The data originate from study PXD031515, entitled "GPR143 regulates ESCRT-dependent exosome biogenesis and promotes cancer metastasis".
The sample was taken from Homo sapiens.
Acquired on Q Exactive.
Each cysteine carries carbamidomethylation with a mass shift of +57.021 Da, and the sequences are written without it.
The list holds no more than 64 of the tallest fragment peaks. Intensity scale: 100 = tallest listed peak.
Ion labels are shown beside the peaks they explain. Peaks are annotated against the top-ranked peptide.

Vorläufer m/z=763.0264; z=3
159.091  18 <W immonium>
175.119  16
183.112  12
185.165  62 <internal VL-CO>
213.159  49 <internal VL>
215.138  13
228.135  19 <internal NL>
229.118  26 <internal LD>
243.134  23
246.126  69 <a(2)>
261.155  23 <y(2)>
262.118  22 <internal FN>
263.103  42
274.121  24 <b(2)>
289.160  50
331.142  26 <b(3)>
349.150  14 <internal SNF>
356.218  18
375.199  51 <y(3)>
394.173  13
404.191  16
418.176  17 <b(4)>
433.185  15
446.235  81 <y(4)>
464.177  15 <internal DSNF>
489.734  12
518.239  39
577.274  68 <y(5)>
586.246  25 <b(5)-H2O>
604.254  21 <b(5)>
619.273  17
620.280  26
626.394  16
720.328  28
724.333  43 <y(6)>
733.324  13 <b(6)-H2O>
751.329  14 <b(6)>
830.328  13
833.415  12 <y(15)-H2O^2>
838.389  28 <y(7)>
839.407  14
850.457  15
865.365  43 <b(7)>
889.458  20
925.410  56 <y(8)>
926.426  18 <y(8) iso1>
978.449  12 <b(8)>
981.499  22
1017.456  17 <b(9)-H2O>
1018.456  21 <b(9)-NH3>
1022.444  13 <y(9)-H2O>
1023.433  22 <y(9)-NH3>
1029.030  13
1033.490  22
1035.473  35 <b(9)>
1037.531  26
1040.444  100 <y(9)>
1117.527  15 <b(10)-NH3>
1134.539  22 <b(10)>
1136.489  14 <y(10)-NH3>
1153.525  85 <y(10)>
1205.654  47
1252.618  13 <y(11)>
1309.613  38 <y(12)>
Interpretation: CLGSWFNLGVLDSNFMANNK
Chance of being right: 0.99
Modifications: only the fixed ones | Monoisotopic mass: 2286.0562 Da | Precursor mass error: +0.5 ppm | Share of listed intensity explained: 70% | Cleavages seen: 17 of 19 | Protein match: Transportin-3 (TNPO3, Q9Y5L0) | Measured neutral mass: 2286.057 Da